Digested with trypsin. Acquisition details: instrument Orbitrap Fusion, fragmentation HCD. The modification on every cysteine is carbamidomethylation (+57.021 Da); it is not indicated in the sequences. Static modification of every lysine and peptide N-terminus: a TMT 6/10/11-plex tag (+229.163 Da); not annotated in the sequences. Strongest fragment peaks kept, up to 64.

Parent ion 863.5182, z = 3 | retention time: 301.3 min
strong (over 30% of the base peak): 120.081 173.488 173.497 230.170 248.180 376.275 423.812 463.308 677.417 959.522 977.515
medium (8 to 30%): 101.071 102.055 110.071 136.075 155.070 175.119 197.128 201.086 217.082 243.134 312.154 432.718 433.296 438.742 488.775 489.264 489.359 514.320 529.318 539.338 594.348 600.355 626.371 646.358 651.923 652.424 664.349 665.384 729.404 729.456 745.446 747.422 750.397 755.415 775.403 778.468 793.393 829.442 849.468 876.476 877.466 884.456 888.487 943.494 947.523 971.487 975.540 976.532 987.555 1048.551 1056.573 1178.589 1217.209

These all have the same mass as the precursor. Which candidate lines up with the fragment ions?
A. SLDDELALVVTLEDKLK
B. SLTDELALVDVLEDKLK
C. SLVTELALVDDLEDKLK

B fits best. Count of matched b and y ions: 3 for A, 8 for B and 3 for C.

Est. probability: 99%
Interpreted peaks:
230.170 cleaved tag
376.275 y1
423.812 y3++
959.522 b7
775.403 b5
646.358 b4
489.359 y2
888.487 b6
652.424 y7++ M+1
651.923 y7++
102.055 Imm-E
Likely co-fragmented peptide: TAFDEAIAELDTLSEESYK, charge 3, m/z 864.11; its peaks: y2 539.338, y3 626.371, b4 664.349, y4 755.415, b5 793.393, y5 884.456, y6 971.487, b7 977.515, b8 1048.551